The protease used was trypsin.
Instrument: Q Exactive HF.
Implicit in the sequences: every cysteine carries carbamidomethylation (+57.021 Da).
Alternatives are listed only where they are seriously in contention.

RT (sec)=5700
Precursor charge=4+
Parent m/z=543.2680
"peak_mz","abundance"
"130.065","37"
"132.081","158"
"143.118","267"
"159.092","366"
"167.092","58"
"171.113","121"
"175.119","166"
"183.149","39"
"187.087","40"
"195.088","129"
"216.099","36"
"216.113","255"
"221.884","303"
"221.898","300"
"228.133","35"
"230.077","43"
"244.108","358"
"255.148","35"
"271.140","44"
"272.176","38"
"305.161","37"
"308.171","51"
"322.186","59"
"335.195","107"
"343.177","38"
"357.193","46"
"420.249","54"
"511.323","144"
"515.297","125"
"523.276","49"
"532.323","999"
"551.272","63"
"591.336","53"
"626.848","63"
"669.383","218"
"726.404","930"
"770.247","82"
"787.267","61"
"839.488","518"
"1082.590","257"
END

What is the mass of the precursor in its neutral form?
2169.043 Da, found by subtracting 1.00728 from the m/z and multiplying the difference by 4.

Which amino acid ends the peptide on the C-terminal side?
R (arginine).

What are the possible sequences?
AGSMDNGDGIAVGWLGHPIFR
Confidence in the match: 99%

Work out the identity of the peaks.
143.118 -> internal GI-CO; 159.092 -> imm. W; 167.092 -> internal GH-CO; 171.113 -> internal GI; 175.119 -> y1; 195.088 -> internal GH; 216.099 -> b3; 216.113 -> internal GW-CO; 228.133 -> internal AVG; 230.077 -> internal DN; 244.108 -> internal GW; 305.161 -> y2-NH3; 308.171 -> internal LGH; 322.186 -> y2; 335.195 -> y5++; 343.177 -> internal VGW; 357.193 -> internal GWL; 420.249 -> y7++; 515.297 -> y4-NH3; 532.323 -> y4; 591.336 -> y10++; 626.848 -> y11++; 669.383 -> y5; 726.404 -> y6; 787.267 -> b9-H2O; 839.488 -> y7; 1082.590 -> y9

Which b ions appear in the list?
b3.

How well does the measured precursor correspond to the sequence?
Theory gives m/z 543.2679; the error is then +0.2 ppm.

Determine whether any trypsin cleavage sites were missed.
Missed sites: 0.